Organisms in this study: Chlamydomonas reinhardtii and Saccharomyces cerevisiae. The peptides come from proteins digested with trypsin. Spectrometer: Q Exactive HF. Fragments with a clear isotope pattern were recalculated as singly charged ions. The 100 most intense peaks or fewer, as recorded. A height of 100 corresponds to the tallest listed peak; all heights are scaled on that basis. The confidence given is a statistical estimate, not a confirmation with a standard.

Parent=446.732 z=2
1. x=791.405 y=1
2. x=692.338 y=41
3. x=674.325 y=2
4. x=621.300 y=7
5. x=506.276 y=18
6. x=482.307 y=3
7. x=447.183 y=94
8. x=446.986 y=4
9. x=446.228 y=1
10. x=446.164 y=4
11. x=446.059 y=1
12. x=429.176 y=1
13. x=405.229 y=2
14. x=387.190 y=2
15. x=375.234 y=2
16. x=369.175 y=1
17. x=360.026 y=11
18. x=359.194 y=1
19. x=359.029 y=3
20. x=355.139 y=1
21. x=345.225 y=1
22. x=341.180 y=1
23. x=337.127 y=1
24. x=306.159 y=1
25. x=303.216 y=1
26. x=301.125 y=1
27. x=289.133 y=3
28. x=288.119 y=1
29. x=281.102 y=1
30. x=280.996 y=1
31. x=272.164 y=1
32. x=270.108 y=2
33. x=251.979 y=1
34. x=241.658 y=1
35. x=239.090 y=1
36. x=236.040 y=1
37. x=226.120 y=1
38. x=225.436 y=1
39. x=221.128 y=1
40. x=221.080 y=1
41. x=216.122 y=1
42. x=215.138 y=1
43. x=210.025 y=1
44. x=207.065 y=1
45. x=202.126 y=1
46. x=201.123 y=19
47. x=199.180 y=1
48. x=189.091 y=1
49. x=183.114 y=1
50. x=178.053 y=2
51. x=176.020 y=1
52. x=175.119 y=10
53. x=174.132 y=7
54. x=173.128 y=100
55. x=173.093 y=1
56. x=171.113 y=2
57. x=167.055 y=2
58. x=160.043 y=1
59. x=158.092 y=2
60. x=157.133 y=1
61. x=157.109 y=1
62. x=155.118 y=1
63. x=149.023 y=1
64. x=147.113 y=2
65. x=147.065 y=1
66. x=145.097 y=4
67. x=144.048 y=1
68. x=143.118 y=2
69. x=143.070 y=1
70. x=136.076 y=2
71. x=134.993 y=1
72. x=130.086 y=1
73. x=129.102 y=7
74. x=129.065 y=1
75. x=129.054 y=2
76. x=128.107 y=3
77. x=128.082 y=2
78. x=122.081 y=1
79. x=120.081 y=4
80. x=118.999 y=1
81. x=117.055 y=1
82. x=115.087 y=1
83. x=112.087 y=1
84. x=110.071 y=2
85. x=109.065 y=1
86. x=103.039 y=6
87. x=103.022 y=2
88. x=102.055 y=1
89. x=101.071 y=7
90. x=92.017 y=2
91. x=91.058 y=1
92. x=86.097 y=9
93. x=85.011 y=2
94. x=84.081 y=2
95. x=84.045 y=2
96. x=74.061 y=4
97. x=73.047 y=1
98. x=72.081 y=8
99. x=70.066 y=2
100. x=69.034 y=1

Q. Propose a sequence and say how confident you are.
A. TVADTVMR
How sure: 0.99
Other candidates: none in contention

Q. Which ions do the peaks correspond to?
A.
m/z 175.12: y1
m/z 306.16: y2
m/z 405.23: y3
m/z 506.28: y4
m/z 621.30: y5
m/z 692.34: y6
m/z 791.41: y7
m/z 201.12: b2
m/z 387.19: b4
m/z 157.11: y1-H2O
m/z 158.09: y1-NH3
m/z 289.13: y2-NH3
m/z 674.33: y6-H2O
m/z 183.11: b2-H2O
m/z 369.18: b4-H2O
m/z 74.06: a1
m/z 173.13: a2
m/z 359.19: a4
m/z 143.12: VA-CO internal
m/z 171.11: VA internal
m/z 270.11: ADT-H2O internal
m/z 288.12: ADT internal
m/z 72.08: Imm-V
m/z 112.09: Imm-R-NH3
m/z 174.13: a2 13C
m/z 202.13: b2 13C